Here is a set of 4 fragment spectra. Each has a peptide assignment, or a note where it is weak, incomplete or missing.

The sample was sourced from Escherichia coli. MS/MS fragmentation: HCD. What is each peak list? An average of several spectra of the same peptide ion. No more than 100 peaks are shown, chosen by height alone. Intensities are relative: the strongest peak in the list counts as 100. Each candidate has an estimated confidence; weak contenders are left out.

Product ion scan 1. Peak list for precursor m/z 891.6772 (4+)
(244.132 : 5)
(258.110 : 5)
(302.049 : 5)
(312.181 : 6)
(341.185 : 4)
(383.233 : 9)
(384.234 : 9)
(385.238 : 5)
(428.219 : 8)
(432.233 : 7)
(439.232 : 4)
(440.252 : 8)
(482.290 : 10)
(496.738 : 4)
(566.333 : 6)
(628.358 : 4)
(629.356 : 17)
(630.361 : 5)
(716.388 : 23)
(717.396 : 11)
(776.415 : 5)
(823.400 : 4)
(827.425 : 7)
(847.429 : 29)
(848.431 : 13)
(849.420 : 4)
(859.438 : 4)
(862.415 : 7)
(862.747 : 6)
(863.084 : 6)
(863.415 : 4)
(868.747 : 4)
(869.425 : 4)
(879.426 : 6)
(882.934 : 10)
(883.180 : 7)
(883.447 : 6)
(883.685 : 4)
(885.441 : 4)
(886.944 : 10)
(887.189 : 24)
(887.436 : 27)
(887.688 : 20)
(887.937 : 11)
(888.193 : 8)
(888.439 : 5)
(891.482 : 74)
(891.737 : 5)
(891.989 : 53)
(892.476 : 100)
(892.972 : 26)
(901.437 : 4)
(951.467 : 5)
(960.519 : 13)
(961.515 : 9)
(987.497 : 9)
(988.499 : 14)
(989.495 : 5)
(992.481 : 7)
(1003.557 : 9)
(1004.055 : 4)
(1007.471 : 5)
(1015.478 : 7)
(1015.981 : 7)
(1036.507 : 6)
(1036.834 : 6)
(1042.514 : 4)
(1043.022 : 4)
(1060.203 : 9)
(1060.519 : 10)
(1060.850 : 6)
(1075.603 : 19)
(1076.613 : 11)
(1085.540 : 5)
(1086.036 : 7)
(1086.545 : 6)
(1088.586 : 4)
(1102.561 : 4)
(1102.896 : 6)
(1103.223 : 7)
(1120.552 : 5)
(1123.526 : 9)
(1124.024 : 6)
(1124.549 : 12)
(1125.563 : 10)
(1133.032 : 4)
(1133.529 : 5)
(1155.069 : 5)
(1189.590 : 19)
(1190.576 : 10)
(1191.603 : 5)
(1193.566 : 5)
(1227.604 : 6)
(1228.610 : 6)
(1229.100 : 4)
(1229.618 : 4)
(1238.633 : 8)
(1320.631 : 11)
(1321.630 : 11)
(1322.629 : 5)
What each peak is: 312.181 y_2 +HR, 482.290 y_4 +GI, 629.356 y_5 +F, 716.388 y_6 +S, 847.429 y_7 +M, 960.519 y_8 +L, 1190.576 y_10 +N[+0.9840]D, 1321.630 y_11 +M, 1042.514 y_18^2, 1036.507 y_27^3, 1060.203 y_28^3 +A, 859.438 y_30^4 +QK, 258.110 b_2 +EQ, 869.425 b_16^2, 868.747 b_23^3, 439.232 b_4-H2O, 428.219 b_8-H2O^2, 992.481 b_9-H2O, 496.738 b_9-H2O^2, 1238.633 b_11-H2O, 887.189 precursor-H2O^4, 887.436 precursor-NH3^4, 630.361 y_5 M+1, 717.396 y_6 M+1, 848.431 y_7 M+1, 849.420 y_7 M+2, 887.688 precursor-NH3^4 M+1, 887.937 precursor-NH3^4 M+2, 888.193 precursor-NH3^4 M+3, 961.515 y_8 M+1, 1036.834 y_27^3 M+1, 1043.022 y_18^2 M+1, 1322.629 y_11 M+1
Top candidate: EQKADMVAHVFHSVASKYDVMN[+0.9840]DLMSFGIHR (confidence 0.99)
Bonds covered: 14 of 30
Residues whose order the peaks leave open: D5-S13, V14-S16, K17-V20, N22-D23, G28-I29, H30-R31

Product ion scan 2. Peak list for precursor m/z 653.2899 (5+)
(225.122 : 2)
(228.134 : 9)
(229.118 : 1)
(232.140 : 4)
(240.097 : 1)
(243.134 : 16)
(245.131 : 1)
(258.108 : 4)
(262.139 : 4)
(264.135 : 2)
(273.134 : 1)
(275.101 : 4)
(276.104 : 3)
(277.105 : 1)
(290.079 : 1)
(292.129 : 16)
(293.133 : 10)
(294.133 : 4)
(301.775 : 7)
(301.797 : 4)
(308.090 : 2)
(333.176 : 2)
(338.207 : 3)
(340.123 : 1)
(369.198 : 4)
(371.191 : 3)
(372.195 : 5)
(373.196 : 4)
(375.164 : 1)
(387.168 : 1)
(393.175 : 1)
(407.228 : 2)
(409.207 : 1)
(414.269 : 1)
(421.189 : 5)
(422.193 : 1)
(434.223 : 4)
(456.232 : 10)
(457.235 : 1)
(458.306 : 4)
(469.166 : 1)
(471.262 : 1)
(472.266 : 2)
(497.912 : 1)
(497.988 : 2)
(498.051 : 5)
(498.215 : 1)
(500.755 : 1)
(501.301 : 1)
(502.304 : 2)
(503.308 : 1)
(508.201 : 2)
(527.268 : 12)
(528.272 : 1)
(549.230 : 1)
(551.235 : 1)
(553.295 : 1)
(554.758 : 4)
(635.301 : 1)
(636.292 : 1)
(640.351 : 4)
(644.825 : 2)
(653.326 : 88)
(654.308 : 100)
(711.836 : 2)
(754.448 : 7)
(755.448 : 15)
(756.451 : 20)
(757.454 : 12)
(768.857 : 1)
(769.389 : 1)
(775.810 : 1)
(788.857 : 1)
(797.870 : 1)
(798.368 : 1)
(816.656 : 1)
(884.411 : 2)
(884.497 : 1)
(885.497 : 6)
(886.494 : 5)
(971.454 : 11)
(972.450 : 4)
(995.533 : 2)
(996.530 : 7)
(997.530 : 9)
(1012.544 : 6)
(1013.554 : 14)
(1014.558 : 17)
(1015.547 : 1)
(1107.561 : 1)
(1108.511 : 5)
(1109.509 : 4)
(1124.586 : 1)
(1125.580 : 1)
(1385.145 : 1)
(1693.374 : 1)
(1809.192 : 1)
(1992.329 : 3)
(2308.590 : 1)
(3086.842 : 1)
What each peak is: 232.140 y_2 +GR, 369.198 y_3 +H, 456.232 y_4 +S, 527.268 y_5 +A, 264.135 y_5^2, 640.351 y_6 +I, 769.389 y_7 +E, 884.411 y_8 +D, 971.454 y_9 +S, 1108.511 y_10 +H, 554.758 y_10^2, 711.836 y_14^2, 797.870 y_16^2 +GN[+0.9840], 225.122 b_2 +E[-18.0106]I, 338.207 b_3 +L, 553.295 b_5 +NT, 788.857 y_16-H2O^2, 340.123 int. HSD, 469.166 int. HSDE, 457.235 y_4 M+1, 528.272 y_5 M+1, 798.368 y_16^2 M+1, 972.450 y_9 M+1, 1109.509 y_10 M+1
Top candidate: E[-18.0106]ILNTDSM[+15.9949]HYHGSNAGN[+0.9840]GGTVHSDEIASHGR (confidence 0.75) or E[-18.0106]ILNTDSM[+15.9949]HYHGSN[+0.9840]AGNGGTVHSDEIASHGR (confidence 0.15)

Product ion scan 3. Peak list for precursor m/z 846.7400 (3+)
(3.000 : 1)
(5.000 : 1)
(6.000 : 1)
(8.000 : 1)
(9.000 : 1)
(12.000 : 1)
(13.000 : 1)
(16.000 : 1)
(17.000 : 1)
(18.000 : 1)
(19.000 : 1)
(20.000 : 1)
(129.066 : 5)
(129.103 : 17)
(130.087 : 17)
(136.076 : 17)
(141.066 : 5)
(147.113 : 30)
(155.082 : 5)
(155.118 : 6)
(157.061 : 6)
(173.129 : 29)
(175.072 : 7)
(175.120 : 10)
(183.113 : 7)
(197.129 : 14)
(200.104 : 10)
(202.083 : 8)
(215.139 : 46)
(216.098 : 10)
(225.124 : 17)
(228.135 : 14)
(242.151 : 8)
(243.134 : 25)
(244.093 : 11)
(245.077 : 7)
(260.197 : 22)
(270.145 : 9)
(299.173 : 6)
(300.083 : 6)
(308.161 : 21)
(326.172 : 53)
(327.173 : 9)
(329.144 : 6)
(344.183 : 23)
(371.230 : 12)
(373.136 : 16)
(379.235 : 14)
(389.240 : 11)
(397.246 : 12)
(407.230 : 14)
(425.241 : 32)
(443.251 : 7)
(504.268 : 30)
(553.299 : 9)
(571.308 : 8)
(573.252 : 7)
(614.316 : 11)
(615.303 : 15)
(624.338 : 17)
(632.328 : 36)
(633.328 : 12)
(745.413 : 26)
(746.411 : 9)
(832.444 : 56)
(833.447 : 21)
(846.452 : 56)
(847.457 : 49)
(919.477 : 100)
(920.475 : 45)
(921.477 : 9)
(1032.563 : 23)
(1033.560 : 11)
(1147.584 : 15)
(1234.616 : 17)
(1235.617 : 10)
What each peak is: 147.113 y_1 +K, 260.197 y_2 +I, 389.240 y_3 +E, 504.268 y_4 +D, 632.328 y_5 +Q, 745.413 y_6 +I, 832.444 y_7 +S, 919.477 y_8 +S, 1032.563 y_9 +L, 1147.584 y_10 +D, 1234.616 y_11 +S, 243.134 b_2 +EL, 344.183 b_3 +T, 443.251 b_4 +V, 571.308 b_5 +Q, 129.103 y_1-H2O, 130.087 y_1-NH3, 371.230 y_3-H2O, 614.316 y_5-H2O, 615.303 y_5-NH3, 225.124 b_2-H2O, 326.172 b_3-H2O, 425.241 b_4-H2O, 553.299 b_5-H2O, 624.338 b_6-H2O, 215.139 a_2, 157.061 int. SS-H2O, 175.072 int. SS, 200.104 int. QA, 202.083 int. NS, 216.098 int. TN, 228.135 int. VQ, 242.151 int. IQ, 244.093 int. QD, 245.077 int. DE, 299.173 int. VQA, 373.136 int. QDE, 327.173 b_3-H2O M+1, 633.328 y_5 M+1, 746.411 y_6 M+1, 833.447 y_7 M+1, 920.475 y_8 M+1, 921.477 y_8 M+2, 1033.560 y_9 M+1, 1235.617 y_11 M+1
Top candidate: ELTVQASTGTNSDSDLSSIQDEIK (confidence 0.99)
Bonds covered: 15 of 23
Residues whose order the peaks leave open: E1-L2, A6-D13

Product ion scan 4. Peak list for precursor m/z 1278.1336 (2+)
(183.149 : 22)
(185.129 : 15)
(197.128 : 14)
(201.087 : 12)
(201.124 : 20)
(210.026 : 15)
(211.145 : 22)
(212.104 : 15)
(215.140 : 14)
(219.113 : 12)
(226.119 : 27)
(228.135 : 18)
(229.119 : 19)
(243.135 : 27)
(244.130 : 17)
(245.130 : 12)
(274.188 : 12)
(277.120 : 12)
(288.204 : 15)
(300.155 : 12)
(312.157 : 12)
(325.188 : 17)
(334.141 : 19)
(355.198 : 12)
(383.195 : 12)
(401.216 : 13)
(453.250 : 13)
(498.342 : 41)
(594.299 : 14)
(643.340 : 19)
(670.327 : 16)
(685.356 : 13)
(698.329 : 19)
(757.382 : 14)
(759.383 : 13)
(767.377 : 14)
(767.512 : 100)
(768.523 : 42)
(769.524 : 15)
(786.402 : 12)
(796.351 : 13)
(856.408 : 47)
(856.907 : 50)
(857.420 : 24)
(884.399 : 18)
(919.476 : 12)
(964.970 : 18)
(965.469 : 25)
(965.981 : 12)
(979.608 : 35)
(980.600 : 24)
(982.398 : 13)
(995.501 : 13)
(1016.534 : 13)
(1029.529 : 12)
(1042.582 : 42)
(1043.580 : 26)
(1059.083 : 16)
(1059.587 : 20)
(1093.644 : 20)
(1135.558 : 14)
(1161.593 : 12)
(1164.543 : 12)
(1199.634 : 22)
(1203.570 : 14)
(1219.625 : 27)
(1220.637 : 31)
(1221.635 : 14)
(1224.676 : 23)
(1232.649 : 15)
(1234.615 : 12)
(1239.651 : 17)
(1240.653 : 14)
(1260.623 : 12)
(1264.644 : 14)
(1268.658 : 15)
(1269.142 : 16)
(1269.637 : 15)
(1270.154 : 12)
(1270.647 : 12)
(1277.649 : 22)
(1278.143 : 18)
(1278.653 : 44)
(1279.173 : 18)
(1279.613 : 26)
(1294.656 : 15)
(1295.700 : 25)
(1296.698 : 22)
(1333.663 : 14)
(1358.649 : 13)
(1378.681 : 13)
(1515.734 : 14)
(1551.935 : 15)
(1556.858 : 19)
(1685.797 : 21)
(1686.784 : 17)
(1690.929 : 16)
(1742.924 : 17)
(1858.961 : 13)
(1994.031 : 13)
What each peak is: 288.204 y_2 +LR, 498.342 y_4 +PL, 767.512 y_7 +GLV, 979.608 y_9 +PN[+0.9840], 1093.644 y_10 +N, 1224.676 y_11 +M, 1295.700 y_12 +A, 1994.031 y_18, 277.120 b_2 +EF, 334.141 b_3 +G, 982.398 b_9-H2O, 1269.142 precursor-H2O^2, 1278.143 precursor^2, 383.195 int. PN[+0.9840]GL, 768.523 y_7 M+1, 769.524 y_7 M+2, 980.600 y_9 M+1, 1269.637 precursor-H2O^2 M+1, 1270.154 precursor-H2O^2 M+2, 1270.647 precursor-H2O^2 M+3, 1278.653 precursor^2 M+1, 1279.173 precursor^2 M+2, 1296.698 y_12 M+1
Top candidate: EFGIN[+0.9840]HDADFLAMNPN[+0.9840]GLVPLLR (confidence 0.70) or EFGINHDADFLAMN[+0.9840]PN[+0.9840]GLVPLLR (confidence 0.30)